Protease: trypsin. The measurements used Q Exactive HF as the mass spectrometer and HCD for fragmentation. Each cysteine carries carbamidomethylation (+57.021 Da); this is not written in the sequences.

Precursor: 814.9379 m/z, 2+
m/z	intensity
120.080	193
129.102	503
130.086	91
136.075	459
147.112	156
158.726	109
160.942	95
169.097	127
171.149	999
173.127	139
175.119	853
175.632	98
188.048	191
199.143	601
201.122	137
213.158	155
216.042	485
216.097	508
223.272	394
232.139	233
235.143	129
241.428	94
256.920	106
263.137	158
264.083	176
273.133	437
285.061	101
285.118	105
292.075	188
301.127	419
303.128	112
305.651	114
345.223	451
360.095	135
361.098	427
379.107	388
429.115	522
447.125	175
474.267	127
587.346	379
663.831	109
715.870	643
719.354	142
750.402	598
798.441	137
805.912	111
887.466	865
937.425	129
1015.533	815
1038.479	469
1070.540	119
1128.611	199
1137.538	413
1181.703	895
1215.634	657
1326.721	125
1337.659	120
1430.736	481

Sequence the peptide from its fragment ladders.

From precursor m/z 814.9379 and charge 2+, the neutral mass comes to 1627.861 Da.

Reading from the C-terminal end, the y series starts at water plus a proton (19.018):
y1 175.119: +156.101 = R
y2 232.139: +57.020 = G
y3 345.223: +113.084 = L/I
y4 474.267: +129.044 = E
y5 587.346: +113.079 = L/I
y6 750.402: +163.056 = Y
y7 887.466: +137.064 = H
y8 1015.533: +128.067 = Q
y9 1128.611: +113.078 = L/I
y10 1215.634: +87.023 = S
y12 1430.736: +215.102 = maybe N + T, or Q + S; order not shown
What remains between the final y ion and the whole peptide (MH+)? 198.13 = tentatively V + V

What the steps support is <198.13><215.102>SLQHYLELGR; they leave the rest open. Leu and Ile weigh the same, so both are written L.

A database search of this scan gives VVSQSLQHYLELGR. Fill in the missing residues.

198.13: VV, 198.137 by calculation
215.102: SQ, 215.091 by calculation
The whole peptide comes to 1627.868 Da, against 1627.861 measured.

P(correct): 99%
Fragment ions: imm. Y = 136.075; a2 = 171.149; internal-SL-CO = 173.127; y1 = 175.119; b2 = 199.143; internal-SL = 201.122; internal-SQ = 216.097; y2 = 232.139; internal-HY-CO = 273.133; internal-SQS-H2O = 285.118; internal-HY = 301.127; internal-SQS = 303.128; y3 = 345.223; y4 = 474.267; y5 = 587.346; y11-NH3(2+) = 663.831; y12(2+) = 715.870; y6 = 750.402; y7 = 887.466; y8 = 1015.533; y9 = 1128.611; y10 = 1215.634; y12 = 1430.736